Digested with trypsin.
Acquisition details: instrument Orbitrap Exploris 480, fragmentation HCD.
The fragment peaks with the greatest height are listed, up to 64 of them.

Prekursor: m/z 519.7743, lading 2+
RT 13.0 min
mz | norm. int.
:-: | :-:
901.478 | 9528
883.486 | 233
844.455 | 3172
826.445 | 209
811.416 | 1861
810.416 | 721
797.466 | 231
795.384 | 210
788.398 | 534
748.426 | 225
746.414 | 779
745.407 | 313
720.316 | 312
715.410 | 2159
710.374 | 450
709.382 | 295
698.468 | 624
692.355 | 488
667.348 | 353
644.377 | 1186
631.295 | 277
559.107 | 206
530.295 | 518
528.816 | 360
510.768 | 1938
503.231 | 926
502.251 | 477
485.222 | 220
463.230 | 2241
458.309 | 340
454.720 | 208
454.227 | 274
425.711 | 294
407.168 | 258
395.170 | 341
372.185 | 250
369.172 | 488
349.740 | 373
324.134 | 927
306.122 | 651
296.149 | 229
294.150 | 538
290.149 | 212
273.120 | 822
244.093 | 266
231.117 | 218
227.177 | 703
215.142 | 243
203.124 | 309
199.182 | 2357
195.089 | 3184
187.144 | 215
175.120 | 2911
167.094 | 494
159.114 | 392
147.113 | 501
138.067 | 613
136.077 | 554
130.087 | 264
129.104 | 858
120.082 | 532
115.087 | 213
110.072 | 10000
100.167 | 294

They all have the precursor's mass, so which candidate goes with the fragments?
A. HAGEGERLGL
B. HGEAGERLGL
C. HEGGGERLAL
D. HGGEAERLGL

It is B, HGEAGERLGL.

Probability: 0.99
Assignments:
110.072  Imm-H
167.094  a2+
195.089  b2+
306.122  b3-H2O+
324.134  b3+
369.172  b7++
395.170  b4+
425.711  b8++
454.227  b9++
458.309  y4+
510.768  precursor-H2O++
644.377  y6+
715.410  y7+
720.316  b7-NH3+
826.445  y8-H2O+
844.455  y8+
901.478  y9+